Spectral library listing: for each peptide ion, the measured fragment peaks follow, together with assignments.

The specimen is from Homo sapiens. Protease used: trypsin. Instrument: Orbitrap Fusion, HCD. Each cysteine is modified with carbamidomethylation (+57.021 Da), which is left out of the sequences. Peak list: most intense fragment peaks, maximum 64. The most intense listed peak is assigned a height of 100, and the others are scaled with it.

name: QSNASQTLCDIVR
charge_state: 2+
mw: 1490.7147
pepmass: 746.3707
mz: [110.072, 120.082, 129.103, 130.086, 136.076, 147.113, 157.098, 159.091, 175.120, 185.091, 188.102, 198.086, 199.070, 199.182, 215.140, 216.099, 228.133, 242.113, 243.134, 244.167, 258.144, 274.185, 295.104, 313.116, 327.201, 332.197, 383.165, 384.152, 387.272, 403.234, 430.248, 502.304, 622.326, 629.298, 641.329, 662.332, 669.305, 682.265, 706.332, 713.437, 728.351, 728.853, 737.367, 756.354, 775.418, 776.399, 812.512, 876.466, 886.413, 896.929, 897.410, 937.435, 949.578, 950.420, 961.440, 978.440, 987.501, 1004.524, 1037.509, 1091.553, 1136.572, 1137.558, 1162.585, 1276.634]
intensity: [43, 41, 71, 15, 35, 37, 17, 20, 61, 14, 12, 13, 12, 17, 17, 28, 12, 16, 14, 35, 18, 12, 18, 45, 12, 19, 14, 30, 19, 38, 18, 28, 18, 17, 12, 45, 12, 12, 14, 24, 23, 27, 100, 12, 50, 13, 20, 78, 13, 12, 12, 12, 21, 12, 14, 12, 20, 45, 15, 85, 16, 13, 30, 29]
assignment: [null, null, null, null, null, null, null, null, "y(1)", null, "a(2)", "b(2)-H2O", "b(2)-NH3", null, "internal-TL", "b(2)", null, null, null, null, null, "y(2)", null, "b(3)-NH3", null, null, "b(4)-H2O", "b(4)-NH3", "y(3)", null, null, "y(4)", null, null, null, "y(5)", null, null, null, null, null, null, "p-H2O++", null, "y(6)", null, null, "y(7)", null, null, null, null, null, null, null, null, "y(8)-NH3", "y(8)", null, "y(9)", null, null, "y(10)", "y(11)"]
How sure: high

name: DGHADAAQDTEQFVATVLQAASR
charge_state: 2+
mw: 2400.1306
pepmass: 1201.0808
mz: [243.136, 272.163, 304.132, 310.117, 322.142, 381.154, 407.229, 435.228, 437.217, 496.180, 496.277, 551.259, 564.269, 567.215, 577.317, 638.252, 645.368, 650.317, 663.338, 664.345, 677.355, 721.358, 766.311, 776.427, 779.372, 808.386, 845.496, 878.431, 881.334, 916.530, 939.429, 991.529, 1015.592, 1029.522, 1038.478, 1078.526, 1093.520, 1109.537, 1115.562, 1120.569, 1162.664, 1183.595, 1192.122, 1192.594, 1210.594, 1290.714, 1343.705, 1414.670, 1470.764, 1485.639, 1520.803, 1569.834, 1608.751, 1626.756, 1635.842, 1725.835, 1763.897, 1834.945, 1836.898, 1854.873, 1855.845, 1905.960, 1967.935, 2020.997]
intensity: [5, 5, 9, 6, 8, 6, 6, 10, 6, 7, 5, 10, 8, 7, 8, 7, 7, 6, 9, 10, 9, 4, 5, 4, 7, 8, 5, 9, 5, 10, 12, 6, 6, 8, 5, 5, 12, 6, 5, 5, 6, 4, 5, 14, 6, 5, 6, 13, 14, 4, 7, 4, 8, 100, 8, 14, 8, 7, 4, 14, 9, 5, 6, 5]
assignment: [null, "internal-VAT", null, "b(3)", null, "b(4)", null, null, null, "b(5)", null, null, null, "b(6)", null, "b(7)", "y(6)", null, null, null, null, null, "b(8)", null, null, null, "y(8)", null, "b(9)", "y(9)", null, null, "y(10)", null, null, null, null, null, null, null, "y(11)", null, null, null, null, "y(12)", null, null, null, "b(14)", "y(14)", null, null, null, "y(15)", null, "y(16)", "y(17)", null, null, null, "y(18)", null, "y(19)"]
How sure: high

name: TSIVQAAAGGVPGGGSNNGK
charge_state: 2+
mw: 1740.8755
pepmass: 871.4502
mz: [120.081, 129.103, 130.087, 147.114, 175.120, 200.103, 228.135, 284.162, 287.137, 294.182, 302.173, 376.220, 401.241, 455.233, 472.263, 600.342, 613.296, 633.303, 642.372, 652.347, 653.355, 671.381, 686.394, 690.330, 722.367, 722.696, 742.422, 761.397, 769.365, 770.345, 787.372, 807.466, 808.384, 817.395, 817.730, 818.063, 833.395, 838.459, 838.729, 839.068, 839.403, 853.464, 856.459, 862.421, 862.907, 886.446, 927.941, 943.465, 984.474, 1000.485, 1048.532, 1049.014, 1071.521, 1074.535, 1083.043, 1088.445, 1089.458, 1090.460, 1129.579, 1142.558, 1213.603, 1231.633, 1324.640, 1341.647]
intensity: [5, 12, 6, 10, 5, 5, 4, 12, 4, 4, 9, 6, 4, 4, 7, 3, 4, 3, 8, 7, 11, 4, 4, 4, 5, 6, 4, 10, 6, 15, 100, 10, 10, 7, 7, 7, 7, 4, 10, 12, 13, 6, 4, 8, 10, 6, 5, 9, 6, 31, 4, 4, 22, 3, 4, 5, 13, 15, 4, 18, 13, 4, 5, 5]
assignment: [null, "y(1)-H2O", "y(1)-NH3", "y(1)", null, "internal-QA", "internal-VQ", "b(3)-H2O", null, null, "b(3)", null, "b(4)", null, null, "b(6)", null, "y(7)", null, null, "b(7)-H2O", "b(7)", null, "y(8)", null, null, "b(8)", null, "y(9)-H2O", "y(9)-NH3", "y(9)", null, null, null, null, null, null, "b(10)-H2O", null, null, null, null, "b(10)", null, null, "y(10)", null, "y(11)", null, "y(12)", null, null, "y(13)", null, null, null, null, null, null, "y(14)", "y(15)", null, "y(16)-NH3", "y(16)"]
How sure: high

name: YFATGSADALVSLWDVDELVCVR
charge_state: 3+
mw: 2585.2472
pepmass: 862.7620
mz: [183.150, 187.072, 197.129, 210.026, 211.145, 215.140, 256.145, 262.153, 283.145, 284.140, 302.116, 310.214, 311.141, 316.114, 434.220, 533.289, 585.350, 585.843, 593.354, 594.347, 595.342, 618.365, 646.376, 659.364, 694.398, 775.417, 791.457, 796.379, 838.417, 839.417, 853.396, 855.409, 866.365, 872.390, 873.409, 884.378, 890.442, 904.531, 955.410, 979.454, 985.477, 986.486, 988.468, 989.513, 991.557, 997.464, 1003.622, 1014.464, 1078.521, 1085.542, 1086.546, 1087.529, 1104.537, 1149.418, 1165.572, 1166.441, 1187.690, 1189.676, 1205.705, 1257.674, 1267.480, 1290.622, 1490.738, 1653.858]
intensity: [14, 13, 10, 13, 36, 15, 12, 11, 23, 21, 13, 17, 12, 10, 50, 37, 17, 14, 10, 13, 11, 9, 26, 15, 13, 32, 12, 57, 10, 11, 19, 16, 12, 10, 10, 20, 65, 40, 48, 15, 9, 12, 9, 42, 11, 21, 18, 9, 10, 10, 13, 20, 73, 18, 15, 100, 23, 10, 12, 13, 10, 65, 20, 12]
assignment: [null, "internal-AD", null, null, null, null, null, null, "a(2)", null, "internal-WD", null, "b(2)", null, "y(3)", "y(4)", null, null, null, null, null, null, "y(5)", null, null, "y(6)", null, null, null, null, null, null, "b(9)-H2O", null, null, "b(9)", "y(7)", null, null, "b(10)-H2O", null, null, null, "y(8)", null, "b(10)", null, null, "b(11)-H2O", null, null, null, "y(9)", null, null, null, null, null, null, null, null, "y(10)", "y(12)", null]
How sure: high

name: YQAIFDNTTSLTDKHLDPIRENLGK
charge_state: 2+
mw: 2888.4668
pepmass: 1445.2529
mz: [292.130, 363.169, 476.251, 560.306, 644.380, 716.405, 738.348, 798.453, 908.531, 909.516, 926.544, 953.440, 1037.467, 1041.576, 1042.559, 1054.491, 1067.566, 1068.064, 1076.579, 1154.656, 1207.624, 1208.104, 1219.563, 1227.605, 1230.615, 1236.594, 1264.673, 1287.135, 1291.721, 1299.684, 1343.673, 1355.675, 1364.188, 1372.194, 1381.198, 1381.699, 1419.813, 1423.230, 1427.253, 1427.723, 1436.240, 1436.733, 1452.653, 1470.682, 1516.820, 1534.850, 1635.887, 1647.796, 1717.822, 1748.970, 1836.021, 1836.993, 1848.903, 1937.068, 1938.038, 1945.956, 1946.928, 1963.935, 1965.915, 2038.085, 2152.124, 2153.197, 2267.152, 2414.236]
intensity: [5, 8, 3, 2, 8, 3, 3, 6, 3, 4, 100, 4, 3, 8, 2, 3, 3, 4, 14, 4, 4, 5, 2, 2, 2, 3, 4, 3, 17, 6, 5, 3, 3, 4, 8, 15, 58, 4, 2, 14, 26, 64, 3, 15, 3, 14, 7, 5, 4, 3, 6, 3, 5, 5, 3, 6, 8, 46, 6, 3, 5, 5, 3, 4]
assignment: ["b(2)", "b(3)", "b(4)", "y(5)", null, "y(6)", "b(6)", null, "y(8)-H2O", "y(8)-NH3", "y(8)", "b(8)", "b(9)-NH3", "y(9)", null, "b(9)", "y(19)-H2O++", "y(19)-NH3++", "y(19)++", "y(10)", "y(21)++", null, null, null, null, "b(11)-H2O", null, "b(22)++", "y(11)", "y(23)++", "b(23)++", null, null, "b(24)++", null, null, "y(12)", null, null, null, "p-H2O++", "p-NH3++", "b(13)-H2O", "b(13)", "y(13)-H2O", "y(13)", "y(14)", null, "b(15)-H2O", "y(15)", "y(16)", null, "b(16)", "y(17)", null, "b(17)-H2O", "b(17)-NH3", "b(17)", null, "y(18)", "y(19)", null, "y(20)", "y(21)"]
How sure: high